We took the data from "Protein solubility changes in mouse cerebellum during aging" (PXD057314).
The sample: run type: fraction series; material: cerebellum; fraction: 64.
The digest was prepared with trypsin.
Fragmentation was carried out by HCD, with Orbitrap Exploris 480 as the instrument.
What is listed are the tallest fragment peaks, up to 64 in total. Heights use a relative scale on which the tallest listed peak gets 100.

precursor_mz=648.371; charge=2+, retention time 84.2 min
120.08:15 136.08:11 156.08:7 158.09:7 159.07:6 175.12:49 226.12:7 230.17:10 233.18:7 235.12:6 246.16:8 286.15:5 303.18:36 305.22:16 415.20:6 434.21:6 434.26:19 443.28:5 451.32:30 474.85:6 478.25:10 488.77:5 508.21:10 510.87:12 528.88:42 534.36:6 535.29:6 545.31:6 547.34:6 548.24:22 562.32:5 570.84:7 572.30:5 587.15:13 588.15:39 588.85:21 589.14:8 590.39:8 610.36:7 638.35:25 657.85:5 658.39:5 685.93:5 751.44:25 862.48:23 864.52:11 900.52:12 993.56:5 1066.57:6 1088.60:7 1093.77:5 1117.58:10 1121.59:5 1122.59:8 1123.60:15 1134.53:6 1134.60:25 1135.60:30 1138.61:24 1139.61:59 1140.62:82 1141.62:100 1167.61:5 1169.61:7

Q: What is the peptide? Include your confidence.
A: (tmtpro)-EGFILEGAR, high

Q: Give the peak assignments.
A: 120.08 immonium F, 158.09 y1-NH3, 175.12 y1, 246.16 y2, 286.15 y3-NH3, 303.18 y3, 305.22 whole tag, 415.20 y4-NH3, 434.26 b1, 545.31 y5, 610.36 a3, 638.35 b3, 658.39 y6, 751.44 b4, 862.48 y8, 864.52 b5, 993.56 b6

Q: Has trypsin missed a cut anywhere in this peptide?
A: Zero.

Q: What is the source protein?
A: Sushi, von Willebrand factor type A, EGF and pentraxin domain-containing protein 1 (Svep1, A2AVA0), residues 2858 to 2866.